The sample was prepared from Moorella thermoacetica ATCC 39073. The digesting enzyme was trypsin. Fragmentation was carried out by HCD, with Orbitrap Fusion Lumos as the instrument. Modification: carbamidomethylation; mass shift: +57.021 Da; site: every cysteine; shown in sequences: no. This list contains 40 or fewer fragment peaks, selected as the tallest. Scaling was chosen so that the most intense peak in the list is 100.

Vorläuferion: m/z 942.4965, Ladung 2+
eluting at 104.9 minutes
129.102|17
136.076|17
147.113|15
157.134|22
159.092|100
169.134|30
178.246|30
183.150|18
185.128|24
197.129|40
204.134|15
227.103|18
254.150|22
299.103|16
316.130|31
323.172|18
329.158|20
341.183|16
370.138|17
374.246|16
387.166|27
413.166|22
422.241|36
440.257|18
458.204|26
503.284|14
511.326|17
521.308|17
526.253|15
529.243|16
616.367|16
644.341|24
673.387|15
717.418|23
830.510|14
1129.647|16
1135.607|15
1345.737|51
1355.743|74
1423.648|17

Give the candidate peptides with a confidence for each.
AAWEAPEGELLTLEGLGK
P(correct): 0.99

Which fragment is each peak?
y1 = 147.113, y2 = 204.134, y4 = 374.246, y5 = 503.284, y6 = 616.367, y7 = 717.418, y8 = 830.510, y11 = 1129.647, y13 = 1355.743, b3 = 329.158, b4 = 458.204, b5 = 529.243, y1-H2O = 129.102, int AWE = 387.166, int PEGE = 413.166, int PEGEL = 526.253, imm. W = 159.092

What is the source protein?
DNA protecting protein DprA (Moth_1025, Q2RJQ0), residues 33 to 50; it is shared, with other genes numbering 2.

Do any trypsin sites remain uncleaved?
The peptide contains none.